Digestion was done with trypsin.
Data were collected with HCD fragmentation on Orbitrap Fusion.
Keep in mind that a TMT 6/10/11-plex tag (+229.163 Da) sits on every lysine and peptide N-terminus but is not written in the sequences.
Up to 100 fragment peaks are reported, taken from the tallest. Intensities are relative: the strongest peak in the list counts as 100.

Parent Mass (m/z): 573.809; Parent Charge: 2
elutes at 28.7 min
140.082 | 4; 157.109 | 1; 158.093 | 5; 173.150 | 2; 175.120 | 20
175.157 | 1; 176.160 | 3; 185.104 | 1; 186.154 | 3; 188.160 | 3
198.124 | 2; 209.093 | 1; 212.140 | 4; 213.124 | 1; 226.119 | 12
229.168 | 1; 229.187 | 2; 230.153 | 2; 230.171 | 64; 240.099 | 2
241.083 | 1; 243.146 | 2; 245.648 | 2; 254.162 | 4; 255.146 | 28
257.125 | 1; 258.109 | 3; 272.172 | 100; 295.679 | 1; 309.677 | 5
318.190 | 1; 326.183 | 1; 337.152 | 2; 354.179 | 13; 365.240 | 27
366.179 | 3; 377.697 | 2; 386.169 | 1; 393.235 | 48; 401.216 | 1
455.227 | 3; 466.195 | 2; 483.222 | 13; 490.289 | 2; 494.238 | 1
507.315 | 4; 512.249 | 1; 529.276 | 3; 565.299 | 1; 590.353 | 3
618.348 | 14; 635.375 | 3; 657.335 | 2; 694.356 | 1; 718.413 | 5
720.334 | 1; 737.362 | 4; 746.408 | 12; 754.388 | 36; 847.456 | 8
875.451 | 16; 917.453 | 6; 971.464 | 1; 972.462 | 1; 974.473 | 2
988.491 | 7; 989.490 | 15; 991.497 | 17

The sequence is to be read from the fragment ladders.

Precursor m/z 573.809, charge 2+, neutral mass 1145.603 Da.

Beginning at water plus a proton (19.018), read the y ions from the C-terminus:
y1 175.120: +156.102 = R
y2 272.172: +97.052 = P
y3 401.216: +129.044 = E
y4 529.276: +128.060 = Q
y5 657.335: +128.059 = Q
y6 754.388: +97.053 = P
MH+ exceeds the last y ion by 392.22, corresponding to Y with the terminal +229.16

b ions, from the N-terminus, starting at a proton (1.007):
b1 393.235: +392.228 = Y with the terminal +229.16
b2 490.289: +97.054 = P
b3 618.348: +128.059 = Q
b4 746.408: +128.060 = Q
b5 875.451: +129.043 = E
From: last b ion; to: whole peptide (MH+ - H2O); difference: 253.15 = perhaps P + R (order unknown)

The sequence assigned to this spectrum is YPQQEPR, and its computed mass is 1145.603 Da.

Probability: 0.99
Peak annotations: 175.12 = y1 | 272.17 = y2 | 401.22 = y3 | 529.28 = y4 | 657.34 = y5 | 754.39 = y6 | 377.70 = y6²⁺ | 393.24 = b1 | 490.29 = b2 | 618.35 = b3 | 746.41 = b4 | 875.45 = b5 | 157.11 = y1-H2O | 158.09 = y1-NH3 | 254.16 = y2-H2O | 255.15 = y2-NH3 | 512.25 = y4-NH3 | 737.36 = y6-NH3 | 365.24 = a1 | 590.35 = a3 | 718.41 = a4 | 847.46 = a5 | 565.30 = prec-NH3²⁺ | 198.12 = internal PQ-CO | 226.12 = internal PQ | 240.10 = internal QE-H2O | 257.13 = internal QQ | 258.11 = internal QE | 354.18 = internal PQQ | 386.17 = internal QQE | 483.22 = internal PQQE | 230.17 = whole tag